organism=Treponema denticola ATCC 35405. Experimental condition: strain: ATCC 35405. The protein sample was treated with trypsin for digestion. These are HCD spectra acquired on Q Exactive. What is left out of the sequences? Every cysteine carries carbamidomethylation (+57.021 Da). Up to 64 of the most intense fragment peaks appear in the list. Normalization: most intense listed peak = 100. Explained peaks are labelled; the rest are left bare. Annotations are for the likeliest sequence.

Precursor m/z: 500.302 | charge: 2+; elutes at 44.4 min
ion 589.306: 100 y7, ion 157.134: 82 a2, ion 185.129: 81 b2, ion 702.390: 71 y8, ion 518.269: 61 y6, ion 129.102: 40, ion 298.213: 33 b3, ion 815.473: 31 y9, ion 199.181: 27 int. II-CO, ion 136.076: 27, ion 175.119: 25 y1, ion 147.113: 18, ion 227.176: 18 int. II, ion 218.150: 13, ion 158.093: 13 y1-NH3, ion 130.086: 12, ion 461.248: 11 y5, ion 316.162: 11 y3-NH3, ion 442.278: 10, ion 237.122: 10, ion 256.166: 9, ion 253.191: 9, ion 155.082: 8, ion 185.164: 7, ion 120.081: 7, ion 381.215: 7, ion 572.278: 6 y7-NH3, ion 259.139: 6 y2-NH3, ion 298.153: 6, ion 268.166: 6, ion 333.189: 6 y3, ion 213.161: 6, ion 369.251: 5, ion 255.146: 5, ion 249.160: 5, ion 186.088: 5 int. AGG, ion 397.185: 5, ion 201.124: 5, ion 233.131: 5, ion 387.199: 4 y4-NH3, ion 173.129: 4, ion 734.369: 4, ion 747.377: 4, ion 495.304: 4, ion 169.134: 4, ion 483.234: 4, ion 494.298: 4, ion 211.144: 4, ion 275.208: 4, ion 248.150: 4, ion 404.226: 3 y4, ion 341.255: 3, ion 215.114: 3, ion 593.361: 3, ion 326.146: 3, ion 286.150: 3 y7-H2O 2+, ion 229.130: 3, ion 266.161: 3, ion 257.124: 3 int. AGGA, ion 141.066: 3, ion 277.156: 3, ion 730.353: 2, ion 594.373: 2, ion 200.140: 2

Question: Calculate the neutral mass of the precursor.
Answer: The m/z less the proton mass (1.00728), all multiplied by 2, is 998.589 Da.

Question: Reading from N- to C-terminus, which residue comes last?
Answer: R = arginine.

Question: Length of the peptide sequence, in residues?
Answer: The peptide has 11 residues.

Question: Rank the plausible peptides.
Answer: AIILAGGAGTR - 0.99

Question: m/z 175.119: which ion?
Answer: You are looking at y1 at m/z 175.119, which corresponds to the last residue (R), charge 1+.

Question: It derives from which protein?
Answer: Glucose-1-phosphate thymidylyltransferase (rfbA, Q73MR7), residues 3 to 13.

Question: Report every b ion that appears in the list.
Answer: b2 and b3.

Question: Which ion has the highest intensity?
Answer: Peak at m/z 589.306, assigned y7: the last 7 residues (AGGAGTR), charge 1+.